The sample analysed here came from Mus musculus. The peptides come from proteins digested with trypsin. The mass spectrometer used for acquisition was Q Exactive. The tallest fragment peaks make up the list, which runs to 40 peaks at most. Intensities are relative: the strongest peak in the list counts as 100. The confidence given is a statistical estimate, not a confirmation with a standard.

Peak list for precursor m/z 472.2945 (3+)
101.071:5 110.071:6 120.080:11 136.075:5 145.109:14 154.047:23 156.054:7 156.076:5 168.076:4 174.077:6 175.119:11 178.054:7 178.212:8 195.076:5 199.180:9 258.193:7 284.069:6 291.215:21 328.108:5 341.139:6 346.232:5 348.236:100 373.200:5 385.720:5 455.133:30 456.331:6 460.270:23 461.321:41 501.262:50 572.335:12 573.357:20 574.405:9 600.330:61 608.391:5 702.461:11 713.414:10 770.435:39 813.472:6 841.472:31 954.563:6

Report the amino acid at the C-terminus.
Lysine [K].

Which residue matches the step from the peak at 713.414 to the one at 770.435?
The observed gap, 57.021, agrees with the residue mass of glycine (G), 57.021.

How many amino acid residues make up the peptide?
Peptide length = 11 residues.

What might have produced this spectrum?
[iTRAQ4plex]-PMQVIGALIGK[iTRAQ4plex]
Match probability: 0.99

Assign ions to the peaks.
291.22 -> y1+, 348.24 -> y2+, 461.32 -> y3+, 574.41 -> y4+, 702.46 -> y6+, 373.20 -> b2+, 501.26 -> b3+, 600.33 -> b4+, 713.41 -> b5+, 770.44 -> b6+, 841.47 -> b7+, 954.56 -> b8+, 572.34 -> a4+, 813.47 -> a7+, 101.07 -> immonium Q, 145.11 -> whole tag

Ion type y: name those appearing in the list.
y1, y2, y3, y4 and y6.

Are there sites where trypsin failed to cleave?
Zero.